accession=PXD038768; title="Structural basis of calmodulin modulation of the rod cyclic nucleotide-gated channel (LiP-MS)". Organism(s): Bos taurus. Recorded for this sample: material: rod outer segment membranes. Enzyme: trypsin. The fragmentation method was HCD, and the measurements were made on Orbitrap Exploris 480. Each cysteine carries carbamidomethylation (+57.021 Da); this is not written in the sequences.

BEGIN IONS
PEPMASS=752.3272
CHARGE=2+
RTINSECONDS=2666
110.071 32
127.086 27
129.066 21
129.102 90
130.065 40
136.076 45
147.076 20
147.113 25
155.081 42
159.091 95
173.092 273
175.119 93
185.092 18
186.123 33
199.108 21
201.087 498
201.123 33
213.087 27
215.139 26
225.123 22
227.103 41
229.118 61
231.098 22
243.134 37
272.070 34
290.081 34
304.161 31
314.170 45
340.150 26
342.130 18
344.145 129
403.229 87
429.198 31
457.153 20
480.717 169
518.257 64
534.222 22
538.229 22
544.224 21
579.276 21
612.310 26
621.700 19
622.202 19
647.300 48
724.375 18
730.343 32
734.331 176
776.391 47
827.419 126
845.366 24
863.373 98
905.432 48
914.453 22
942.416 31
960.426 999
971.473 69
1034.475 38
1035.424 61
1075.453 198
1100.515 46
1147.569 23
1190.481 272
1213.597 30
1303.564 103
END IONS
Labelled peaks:
m/z 175.119: y(1)+ +R
m/z 304.161: y(2)+ +E
m/z 403.229: y(3)+ +V
m/z 518.257: y(4)+ +D
m/z 647.300: y(5)+ +E
m/z 734.331: y(6)+ +S
m/z 863.373: y(7)+ +E
m/z 960.426: y(8)+ +P
m/z 480.717: y(8)++
m/z 1075.453: y(9)+ +D
m/z 538.229: y(9)++
m/z 1190.481: y(10)+ +D
m/z 1303.564: y(11)+ +L
m/z 201.087: b(2)+ +AE
m/z 314.170: b(3)+ +L
m/z 429.198: b(4)+ +D
m/z 544.224: b(5)+ +D
m/z 845.366: y(7)-H2O+
m/z 942.416: y(8)-H2O+
m/z 173.092: a(2)+
m/z 185.092: DP-CO internal
m/z 199.108: PE-CO internal
m/z 201.123: LD-CO internal
m/z 213.087: DP internal
m/z 215.139: EL-CO internal
m/z 225.123: EL-H2O internal
m/z 227.103: PE internal
m/z 229.118: LD internal
m/z 243.134: EL internal
m/z 342.130: DPE internal
m/z 344.145: LDD internal
m/z 457.153: DDPE internal
Rank 1: AELDDPESEDVER
Posterior probability: 99%
Alternatives: none close
Modifications: none
Formula: C60H94N16O29
Theoretical neutral mass: 1502.6373 Da
Bond coverage: 11 of 12
From protein: Calcium voltage-gated channel auxiliary subunit alpha2delta 2 (CACNA2D2, F1MX37)
Location: 171-183
Species: Bos taurus
Neutral mass: 1502.640 Da
Termini: one end was not made by the enzyme